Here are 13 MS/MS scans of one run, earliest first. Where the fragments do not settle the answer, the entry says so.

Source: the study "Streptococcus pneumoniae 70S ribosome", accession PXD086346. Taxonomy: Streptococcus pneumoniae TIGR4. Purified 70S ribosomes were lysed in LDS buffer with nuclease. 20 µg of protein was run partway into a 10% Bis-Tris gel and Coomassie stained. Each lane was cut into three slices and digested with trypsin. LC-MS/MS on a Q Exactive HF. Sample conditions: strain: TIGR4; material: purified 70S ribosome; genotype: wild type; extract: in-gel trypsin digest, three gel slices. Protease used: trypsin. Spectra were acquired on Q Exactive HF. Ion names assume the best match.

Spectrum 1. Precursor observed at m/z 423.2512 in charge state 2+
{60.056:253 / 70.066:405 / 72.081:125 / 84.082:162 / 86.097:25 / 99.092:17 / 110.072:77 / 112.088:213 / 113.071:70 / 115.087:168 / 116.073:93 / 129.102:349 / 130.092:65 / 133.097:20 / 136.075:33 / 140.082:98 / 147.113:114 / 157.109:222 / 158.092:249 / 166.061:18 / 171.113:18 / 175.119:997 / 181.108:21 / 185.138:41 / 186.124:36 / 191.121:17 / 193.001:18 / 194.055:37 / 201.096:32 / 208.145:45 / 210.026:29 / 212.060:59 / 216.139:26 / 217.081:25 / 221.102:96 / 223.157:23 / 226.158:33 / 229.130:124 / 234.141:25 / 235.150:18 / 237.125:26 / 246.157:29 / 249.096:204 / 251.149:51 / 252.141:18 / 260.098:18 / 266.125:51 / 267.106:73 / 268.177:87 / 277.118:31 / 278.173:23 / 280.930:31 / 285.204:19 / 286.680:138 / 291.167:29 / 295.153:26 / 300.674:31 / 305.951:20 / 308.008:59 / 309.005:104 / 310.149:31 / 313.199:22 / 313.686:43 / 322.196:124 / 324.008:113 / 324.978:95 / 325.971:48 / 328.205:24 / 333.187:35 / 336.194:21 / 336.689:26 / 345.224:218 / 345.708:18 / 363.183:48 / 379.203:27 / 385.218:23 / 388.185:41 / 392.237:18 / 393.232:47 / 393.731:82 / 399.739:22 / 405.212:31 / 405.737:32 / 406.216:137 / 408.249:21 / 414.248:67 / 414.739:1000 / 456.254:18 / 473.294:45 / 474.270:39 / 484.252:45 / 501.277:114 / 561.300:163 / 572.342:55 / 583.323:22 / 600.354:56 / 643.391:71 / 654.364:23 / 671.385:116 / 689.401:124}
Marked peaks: 175.119 [y1] | 246.157 [y2] | 345.224 [y3] | 474.270 [y4] | 561.300 [y5] | 689.401 [y6] | 285.204 [b2] | 501.277 [b4] | 600.354 [b5] | 300.674 [b5(2+)] | 671.385 [b6] | 336.194 [b6(2+)] | 157.109 [y1-H2O] | 158.092 [y1-NH3] | 229.130 [y2-NH3] | 456.254 [y4-H2O] | 336.689 [y6-NH3(2+)] | 268.177 [b2-NH3] | 484.252 [b4-NH3] | 583.323 [b5-NH3] | 654.364 [b6-NH3] | 643.391 [a6] | 414.248 [precursor-H2O(2+)] | 414.739 [precursor-NH3(2+)] | 171.113 [VA internal] | 217.081 [SE internal] | 72.081 [imm. V] | 84.082 [imm. K-NH3] | 112.088 [imm. R-NH3]
Likeliest peptide: RKSEVAR 0.99
Molecular formula: C34H64N14O11 | Share of listed intensity explained: 50% | From protein: Small ribosomal subunit protein bS21 (rpsU, P66524)

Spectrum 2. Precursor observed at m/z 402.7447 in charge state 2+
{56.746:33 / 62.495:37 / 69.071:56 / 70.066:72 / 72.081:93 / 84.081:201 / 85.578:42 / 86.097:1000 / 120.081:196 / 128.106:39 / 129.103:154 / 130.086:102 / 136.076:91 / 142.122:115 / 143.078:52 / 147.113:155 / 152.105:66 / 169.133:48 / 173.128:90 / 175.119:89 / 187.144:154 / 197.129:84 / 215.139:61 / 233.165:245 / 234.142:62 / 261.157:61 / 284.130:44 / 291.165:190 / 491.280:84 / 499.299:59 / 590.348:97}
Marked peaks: 147.113 [y1] | 234.142 [y2] | 291.165 [y3] | 491.280 [y5] | 590.348 [y6] | 215.139 [b2] | 129.103 [y1-H2O] | 130.086 [y1-NH3] | 197.129 [b2-H2O] | 187.144 [a2] | 72.081 [imm. V] | 84.081 [imm. K-NH3] | 86.097 [imm. L/I]
Likeliest peptide: LTVSIGSK 0.99
Molecular formula: C35H65N9O12 | Share of listed intensity explained: 63% | From protein: Uncharacterized protein (SP_0157, A0A0H2UN26)

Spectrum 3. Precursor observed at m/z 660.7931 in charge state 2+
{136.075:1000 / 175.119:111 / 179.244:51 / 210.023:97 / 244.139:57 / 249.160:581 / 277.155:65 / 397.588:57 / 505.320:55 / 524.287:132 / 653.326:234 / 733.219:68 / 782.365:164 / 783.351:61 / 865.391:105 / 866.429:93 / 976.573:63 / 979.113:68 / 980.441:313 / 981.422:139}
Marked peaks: 175.119 [y1] | 524.287 [y4] | 653.326 [y5] | 782.365 [y6] | 277.155 [b2] | 249.160 [a2] | 136.075 [imm. Y]
Likeliest peptide: YLDM[Oxidation]EESYVR 0.99
Molecular formula: C57H85N13O21S | Share of listed intensity explained: 65% | From protein: Penicillin-binding protein 2x (pbpX, P14677)

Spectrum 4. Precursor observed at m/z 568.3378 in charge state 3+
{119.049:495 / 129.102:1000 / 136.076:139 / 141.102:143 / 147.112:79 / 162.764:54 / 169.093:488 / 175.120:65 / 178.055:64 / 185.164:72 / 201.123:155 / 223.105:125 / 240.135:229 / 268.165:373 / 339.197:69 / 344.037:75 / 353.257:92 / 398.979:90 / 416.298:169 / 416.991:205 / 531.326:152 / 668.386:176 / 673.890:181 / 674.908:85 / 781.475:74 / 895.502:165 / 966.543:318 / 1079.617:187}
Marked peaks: 175.120 [y1] | 416.298 [y3] | 531.326 [y4] | 668.386 [y5] | 781.475 [y6] | 895.502 [y7] | 966.543 [y8] | 1079.617 [y9] | 673.890 [y12(2+)] | 339.197 [b3-H2O] | 201.123 [a2] | 268.165 [PAV internal]
Likeliest peptide: VEKPAVIANLHDKIR 0.99
Molecular formula: C76H131N23O21 | Share of listed intensity explained: 38% | From protein: Oligopeptide transport ATP-binding protein AmiE (amiE, P0A2U8)

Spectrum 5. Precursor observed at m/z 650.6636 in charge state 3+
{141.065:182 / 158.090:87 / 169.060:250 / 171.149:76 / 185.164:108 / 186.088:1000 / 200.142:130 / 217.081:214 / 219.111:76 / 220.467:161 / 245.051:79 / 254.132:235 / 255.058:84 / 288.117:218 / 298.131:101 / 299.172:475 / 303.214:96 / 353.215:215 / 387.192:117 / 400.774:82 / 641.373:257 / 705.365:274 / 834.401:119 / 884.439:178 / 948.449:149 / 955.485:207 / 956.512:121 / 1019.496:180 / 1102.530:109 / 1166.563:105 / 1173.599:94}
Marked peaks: 303.214 [y2] | 705.365 [y6] | 834.401 [y7] | 948.449 [y8] | 1019.496 [y9] | 1166.563 [y10] | 186.088 [b2] | 299.172 [b3] | 641.373 [y6-CH4SO] | 1173.599 [y11-CH4SO] | 169.060 [b2-NH3] | 158.090 [a2] | 217.081 [SE internal] | 219.111 [AF internal] | 288.117 [SEA internal]
Likeliest peptide: ANLVVSEAFANEGPTM[Oxidation]KR 0.90
Molecular formula: C83H136N24O28S | Share of listed intensity explained: 62% | From protein: Large ribosomal subunit protein uL22 (rplV, P61182)

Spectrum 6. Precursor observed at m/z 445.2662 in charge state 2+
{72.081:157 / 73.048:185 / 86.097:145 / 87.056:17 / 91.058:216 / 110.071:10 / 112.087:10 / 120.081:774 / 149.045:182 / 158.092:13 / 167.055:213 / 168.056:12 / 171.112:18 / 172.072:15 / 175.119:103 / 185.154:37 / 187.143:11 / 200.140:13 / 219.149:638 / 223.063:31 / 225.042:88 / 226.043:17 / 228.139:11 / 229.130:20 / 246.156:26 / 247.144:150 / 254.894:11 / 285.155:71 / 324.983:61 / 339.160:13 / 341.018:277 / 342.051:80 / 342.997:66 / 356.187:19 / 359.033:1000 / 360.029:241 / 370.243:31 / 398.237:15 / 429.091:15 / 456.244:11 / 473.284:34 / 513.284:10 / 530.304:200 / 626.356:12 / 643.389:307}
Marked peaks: 175.119 [y1] | 246.156 [y2] | 473.284 [y4] | 530.304 [y5] | 643.389 [y6] | 247.144 [b2] | 158.092 [y1-NH3] | 229.130 [b2-H2O] | 513.284 [b5-H2O] | 219.149 [a2] | 171.112 [LG internal] | 172.072 [GN internal] | 285.155 [LGN internal] | 398.237 [LGNI internal] | 72.081 [imm. V] | 86.097 [imm. L/I] | 87.056 [imm. N] | 112.087 [imm. R-NH3] | 120.081 [imm. F]
Likeliest peptide: FVLGNIAR 0.99
Molecular formula: C41H68N12O10 | Share of listed intensity explained: 49% | From protein: Capsular polysaccharide biosynthesis protein Cps4H (cps4H, A0A0H2UNF4)

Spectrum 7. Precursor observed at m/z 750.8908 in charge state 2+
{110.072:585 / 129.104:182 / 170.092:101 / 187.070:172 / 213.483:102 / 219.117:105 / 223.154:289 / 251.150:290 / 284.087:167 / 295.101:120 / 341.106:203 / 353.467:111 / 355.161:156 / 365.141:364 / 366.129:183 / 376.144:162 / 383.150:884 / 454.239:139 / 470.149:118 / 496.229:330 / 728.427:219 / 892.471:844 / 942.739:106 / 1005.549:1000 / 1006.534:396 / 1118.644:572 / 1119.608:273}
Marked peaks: 892.471 [y8] | 1005.549 [y9] | 1118.644 [y10] | 383.150 [b3] | 496.229 [b4] | 365.141 [b3-H2O] | 366.129 [b3-NH3] | 355.161 [a3] | 223.154 [HL-CO internal] | 251.150 [HL internal] | 110.072 [imm. H]
Likeliest peptide: NMHLIGQSQVAFR 0.90
Molecular formula: C65H105N21O18S | Share of listed intensity explained: 67% | From protein: Septation ring formation regulator EzrA (ezrA, Q97RK0)

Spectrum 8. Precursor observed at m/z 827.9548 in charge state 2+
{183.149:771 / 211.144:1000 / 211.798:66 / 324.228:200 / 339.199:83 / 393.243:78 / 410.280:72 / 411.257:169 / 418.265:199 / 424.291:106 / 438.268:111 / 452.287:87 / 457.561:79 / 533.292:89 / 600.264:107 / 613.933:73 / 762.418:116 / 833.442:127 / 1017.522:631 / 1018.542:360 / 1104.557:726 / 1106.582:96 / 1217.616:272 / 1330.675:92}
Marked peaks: 418.265 [y4] | 533.292 [y5] | 833.442 [y8] | 1017.522 [y10] | 1104.557 [y11] | 1217.616 [y12] | 438.268 [b5] | 324.228 [PLI internal] | 411.257 [PLIS internal] | 600.264 [PSATQD internal]
Likeliest peptide: AGVPLISPSATQDGLTK 0.90
Molecular formula: C72H123N19O25 | Share of listed intensity explained: 46% | From protein: Branched-chain amino acid ABC transporter, amino acid-binding protein (livJ, A0A0H2UPD6)

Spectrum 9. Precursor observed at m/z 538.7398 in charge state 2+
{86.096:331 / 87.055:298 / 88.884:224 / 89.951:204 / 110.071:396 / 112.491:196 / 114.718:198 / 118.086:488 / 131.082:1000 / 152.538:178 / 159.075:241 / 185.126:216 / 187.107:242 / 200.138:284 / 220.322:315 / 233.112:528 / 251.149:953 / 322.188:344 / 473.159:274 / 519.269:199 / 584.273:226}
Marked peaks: 118.086 [y1] | 233.112 [y2] | 251.149 [b2] | 322.188 [b3] | 584.273 [b5] | 86.096 [imm. L/I] | 110.071 [imm. H]
Likeliest peptide: LHAFDMEDV 0.99
Molecular formula: C47H69N11O16S | Share of listed intensity explained: 45% | From protein: Maltodextrin transport system permease protein MalC (malC, P0A4N1)

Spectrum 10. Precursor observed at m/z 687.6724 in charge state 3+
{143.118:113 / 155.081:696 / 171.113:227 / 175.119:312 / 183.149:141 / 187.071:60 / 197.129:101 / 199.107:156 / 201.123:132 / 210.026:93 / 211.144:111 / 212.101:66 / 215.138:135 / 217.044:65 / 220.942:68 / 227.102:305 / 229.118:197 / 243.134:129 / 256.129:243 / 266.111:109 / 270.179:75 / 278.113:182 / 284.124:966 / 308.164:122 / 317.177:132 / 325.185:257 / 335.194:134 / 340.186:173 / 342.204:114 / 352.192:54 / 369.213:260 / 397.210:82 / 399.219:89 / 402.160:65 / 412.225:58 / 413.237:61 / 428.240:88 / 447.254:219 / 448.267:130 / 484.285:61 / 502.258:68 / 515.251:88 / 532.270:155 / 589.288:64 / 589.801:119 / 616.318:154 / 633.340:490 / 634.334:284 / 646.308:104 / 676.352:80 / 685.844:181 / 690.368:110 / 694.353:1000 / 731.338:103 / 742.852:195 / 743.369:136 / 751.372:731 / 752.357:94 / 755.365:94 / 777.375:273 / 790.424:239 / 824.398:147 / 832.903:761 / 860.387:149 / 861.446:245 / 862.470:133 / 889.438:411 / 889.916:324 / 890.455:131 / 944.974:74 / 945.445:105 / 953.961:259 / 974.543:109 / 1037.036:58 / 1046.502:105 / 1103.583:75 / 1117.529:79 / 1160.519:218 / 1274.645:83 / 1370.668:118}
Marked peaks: 175.119 [y1] | 633.340 [y5] | 317.177 [y5(2+)] | 532.270 [y9(2+)] | 589.288 [y10(2+)] | 694.353 [y12(2+)] | 751.372 [y13(2+)] | 832.903 [y14(2+)] | 889.438 [y15(2+)] | 953.961 [y16(2+)] | 155.081 [b2] | 284.124 [b3] | 397.210 [b4] | 428.240 [y3-NH3] | 616.318 [y5-NH3] | 731.338 [y6-NH3] | 860.387 [y7-NH3] | 1046.502 [y9-NH3] | 1160.519 [y10-NH3] | 1370.668 [y12-NH3] | 685.844 [y12-NH3(2+)] | 742.852 [y13-NH3(2+)] | 824.398 [y14-NH3(2+)] | 944.974 [y16-H2O(2+)] | 945.445 [y16-NH3(2+)] | 266.111 [b3-H2O] | 256.129 [a3] | 369.213 [a4] | 183.149 [PL-CO internal] | 199.107 [PE-CO internal] | 201.123 [VE-CO internal] | 211.144 [PL internal] | 212.101 [NP internal] | 215.138 [EL-CO internal] | 227.102 [PE internal] | 229.118 [VE internal] | 243.134 [EL internal] | 278.113 [YN internal] | 325.185 [NPL internal] | 340.186 [PEL internal]
Likeliest peptide: GPELYNPLNSVEDSTNRR 0.99
Molecular formula: C86H137N27O32 | Share of listed intensity explained: 68% | From protein: Penicillin-binding protein 2a (pbp2a, Q8DNB6)

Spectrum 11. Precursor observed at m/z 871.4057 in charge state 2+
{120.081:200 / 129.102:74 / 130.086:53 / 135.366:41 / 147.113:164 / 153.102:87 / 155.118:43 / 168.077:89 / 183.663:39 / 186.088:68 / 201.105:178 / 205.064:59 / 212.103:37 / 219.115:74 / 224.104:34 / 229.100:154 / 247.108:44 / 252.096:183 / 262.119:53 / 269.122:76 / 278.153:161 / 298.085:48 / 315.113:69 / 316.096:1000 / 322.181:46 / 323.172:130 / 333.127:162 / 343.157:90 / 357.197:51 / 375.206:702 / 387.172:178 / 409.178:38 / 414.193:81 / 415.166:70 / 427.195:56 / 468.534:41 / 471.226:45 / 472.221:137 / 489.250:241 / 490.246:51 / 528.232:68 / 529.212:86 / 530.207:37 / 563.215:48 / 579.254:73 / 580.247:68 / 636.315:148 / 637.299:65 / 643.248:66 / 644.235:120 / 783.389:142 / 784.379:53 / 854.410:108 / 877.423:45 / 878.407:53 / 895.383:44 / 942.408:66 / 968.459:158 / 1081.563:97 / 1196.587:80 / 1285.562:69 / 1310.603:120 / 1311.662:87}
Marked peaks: 147.113 [y1] | 278.153 [y2] | 375.206 [y3] | 489.250 [y4] | 636.315 [y5] | 783.389 [y6] | 854.410 [y7] | 968.459 [y8] | 1081.563 [y9] | 1196.587 [y10] | 1310.603 [y11] | 186.088 [b2] | 333.127 [b3] | 129.102 [y1-H2O] | 130.086 [y1-NH3] | 357.197 [y3-H2O] | 472.221 [y4-NH3] | 168.077 [b2-H2O] | 269.122 [b3-CH4SO] | 315.113 [b3-H2O] | 316.096 [b3-NH3] | 415.166 [b4-NH3] | 528.232 [b5-H2O] | 529.212 [b5-NH3] | 643.248 [b6-H2O] | 644.235 [b6-NH3] | 942.408 [b9-NH3] | 201.105 [PM-CO internal] | 205.064 [GM[Oxidation] internal] | 212.103 [NP internal] | 219.115 [AF internal] | 229.100 [PM internal] | 262.119 [FN internal] | 120.081 [imm. F]
Likeliest peptide: QGM[Oxidation]VNDLNAFFNPMK 0.99
Molecular formula: C76H116N20O23S2 | Share of listed intensity explained: 73% | From protein: Sugar ABC transporter, sugar-binding protein (rafE, A0A0H2URJ7)

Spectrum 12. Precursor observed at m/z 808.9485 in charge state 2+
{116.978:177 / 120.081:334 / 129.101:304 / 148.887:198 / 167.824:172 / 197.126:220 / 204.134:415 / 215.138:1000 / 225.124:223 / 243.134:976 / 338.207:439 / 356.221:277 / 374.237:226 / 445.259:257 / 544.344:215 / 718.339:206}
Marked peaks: 204.134 [y2] | 374.237 [y4] | 544.344 [y6] | 243.134 [b2] | 356.221 [b3] | 129.101 [y1-H2O] | 225.124 [b2-H2O] | 338.207 [b3-H2O] | 215.138 [a2] | 120.081 [imm. F]
Likeliest peptide: ELIAFQEEIVAAVGK 0.90
Molecular formula: C74H121N17O23 | Share of listed intensity explained: 78% | From protein: Polyribonucleotide nucleotidyltransferase (pnp, Q97S28)

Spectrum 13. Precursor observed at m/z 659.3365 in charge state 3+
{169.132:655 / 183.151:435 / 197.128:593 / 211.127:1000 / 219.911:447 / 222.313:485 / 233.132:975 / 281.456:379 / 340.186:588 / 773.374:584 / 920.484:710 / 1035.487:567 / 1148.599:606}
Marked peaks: 920.484 [y7] | 1035.487 [y8] | 1148.599 [y9] | 197.128 [b2-CH4SO] | 233.132 [a2] | 340.186 [IEP internal]
Likeliest peptide: M[Oxidation]IEPLEVLDFHNFLSR 0.60